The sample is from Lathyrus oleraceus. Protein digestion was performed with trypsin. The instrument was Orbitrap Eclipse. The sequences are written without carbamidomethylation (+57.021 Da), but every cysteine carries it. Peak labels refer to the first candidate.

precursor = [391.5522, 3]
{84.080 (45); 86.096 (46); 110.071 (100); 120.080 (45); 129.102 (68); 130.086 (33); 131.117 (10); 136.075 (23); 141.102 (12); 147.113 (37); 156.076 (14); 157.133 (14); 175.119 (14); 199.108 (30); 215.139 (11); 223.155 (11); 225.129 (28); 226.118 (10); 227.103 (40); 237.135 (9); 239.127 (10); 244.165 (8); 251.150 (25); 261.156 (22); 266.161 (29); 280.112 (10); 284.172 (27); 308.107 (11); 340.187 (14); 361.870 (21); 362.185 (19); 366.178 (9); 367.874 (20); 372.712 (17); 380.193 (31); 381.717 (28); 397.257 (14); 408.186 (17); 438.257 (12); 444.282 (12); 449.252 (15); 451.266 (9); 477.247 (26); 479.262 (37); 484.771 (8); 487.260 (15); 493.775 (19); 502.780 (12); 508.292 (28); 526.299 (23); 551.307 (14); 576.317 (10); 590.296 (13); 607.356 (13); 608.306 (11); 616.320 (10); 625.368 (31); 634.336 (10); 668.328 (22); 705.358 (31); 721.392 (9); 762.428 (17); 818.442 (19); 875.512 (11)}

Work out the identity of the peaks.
{"y1 +K": 147.113, "y2 +H": 284.172, "y3 +I": 397.257, "y4 +E": 526.299, "y5 +V": 625.368, "y6 +H": 762.428, "y6²⁺": 381.717, "y7 +L": 875.512, "y7²⁺": 438.257, "y8²⁺ +E": 502.780, "y9²⁺ +P": 551.307, "y9³⁺": 367.874, "y1-H2O": 129.102, "y1-NH3": 130.086, "y2-H2O": 266.161, "y4-H2O": 508.292, "y5-H2O": 607.356, "y6-H2O²⁺": 372.712, "y8-H2O²⁺": 493.775, "a2": 141.102, "int. PEL": 340.187, "int. ELH-H2O": 362.185, "int. HVE": 366.178, "int. ELH": 380.193, "int. PELH": 477.247, "int. ELHV": 479.262, "int. PELHV": 576.317, "int. PELHVE": 705.358, "imm(K-NH3)": 84.080, "imm(L/I)": 86.096, "imm(H)": 110.071}

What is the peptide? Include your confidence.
{"APELHVEIHK": "99%"}